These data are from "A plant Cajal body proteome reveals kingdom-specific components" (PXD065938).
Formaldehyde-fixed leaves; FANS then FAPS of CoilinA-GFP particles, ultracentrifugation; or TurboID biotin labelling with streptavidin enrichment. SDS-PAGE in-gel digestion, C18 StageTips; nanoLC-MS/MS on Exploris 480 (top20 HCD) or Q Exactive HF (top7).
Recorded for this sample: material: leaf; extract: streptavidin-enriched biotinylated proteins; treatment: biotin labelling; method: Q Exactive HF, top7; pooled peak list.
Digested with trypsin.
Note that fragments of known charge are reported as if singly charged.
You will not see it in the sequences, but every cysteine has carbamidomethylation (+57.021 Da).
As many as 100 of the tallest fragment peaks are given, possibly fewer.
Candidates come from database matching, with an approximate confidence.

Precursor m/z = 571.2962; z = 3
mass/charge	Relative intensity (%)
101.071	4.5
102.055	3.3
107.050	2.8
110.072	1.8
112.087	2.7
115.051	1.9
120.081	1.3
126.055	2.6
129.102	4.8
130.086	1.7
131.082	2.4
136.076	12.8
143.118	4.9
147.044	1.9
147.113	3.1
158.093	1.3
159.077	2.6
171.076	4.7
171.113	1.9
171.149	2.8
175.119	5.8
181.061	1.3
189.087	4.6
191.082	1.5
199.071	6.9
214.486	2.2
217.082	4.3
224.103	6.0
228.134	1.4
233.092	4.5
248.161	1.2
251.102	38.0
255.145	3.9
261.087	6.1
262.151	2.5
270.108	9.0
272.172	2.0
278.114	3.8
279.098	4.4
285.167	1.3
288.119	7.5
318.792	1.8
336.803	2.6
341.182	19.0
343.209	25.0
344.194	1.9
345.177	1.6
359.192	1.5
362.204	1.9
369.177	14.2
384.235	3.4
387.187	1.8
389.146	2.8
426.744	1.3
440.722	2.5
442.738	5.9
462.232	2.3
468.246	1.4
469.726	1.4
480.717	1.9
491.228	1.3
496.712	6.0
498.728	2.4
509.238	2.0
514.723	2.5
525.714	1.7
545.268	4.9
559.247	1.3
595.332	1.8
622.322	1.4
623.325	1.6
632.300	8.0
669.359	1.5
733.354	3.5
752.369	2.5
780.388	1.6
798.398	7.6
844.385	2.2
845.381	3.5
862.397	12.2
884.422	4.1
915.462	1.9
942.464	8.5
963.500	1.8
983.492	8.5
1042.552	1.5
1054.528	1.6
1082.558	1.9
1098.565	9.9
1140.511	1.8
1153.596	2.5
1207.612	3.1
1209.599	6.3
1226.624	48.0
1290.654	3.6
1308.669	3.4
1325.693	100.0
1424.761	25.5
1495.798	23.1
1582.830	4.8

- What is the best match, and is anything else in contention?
  ESAVVQRPNVSSDAPR
Confidence: very strong, 99%

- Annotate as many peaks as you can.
  175.119 (y1) | 272.172 (y2) | 343.209 (y3) | 545.268 (y5) | 632.300 (y6) | 942.464 (y9) | 1098.565 (y10) | 1226.624 (y11) | 1325.693 (y12) | 1424.761 (y13) | 1495.798 (y14) | 1582.830 (y15) | 217.082 (b2) | 288.119 (b3) | 387.187 (b4) | 158.093 (y1-NH3) | 255.145 (y2-NH3) | 1209.599 (y11-NH3) | 1308.669 (y12-NH3) | 199.071 (b2-H2O) | 270.108 (b3-H2O) | 369.177 (b4-H2O) | 468.246 (b5-H2O) | 963.500 (b9-H2O) | 102.055 (a1) | 189.087 (a2) | 359.192 (a4) | 131.082 (int(SA-CO)) | 143.118 (int(AV-CO)) | 159.077 (int(SA)) | 171.113 (int(AV)) | 228.134 (int(VQ)) | 285.167 (int(QR)) | 384.235 (int(VQR)) | 101.071 (immonium Q) | 112.087 (immonium R-NH3)

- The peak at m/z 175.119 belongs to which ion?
  The ion y1 gives the peak at m/z 175.119; it corresponds to the last residue (R), charge 1+.

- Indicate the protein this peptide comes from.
  Protein SGT1 homolog (SGT1, Q5EEY5), residues 262 to 277.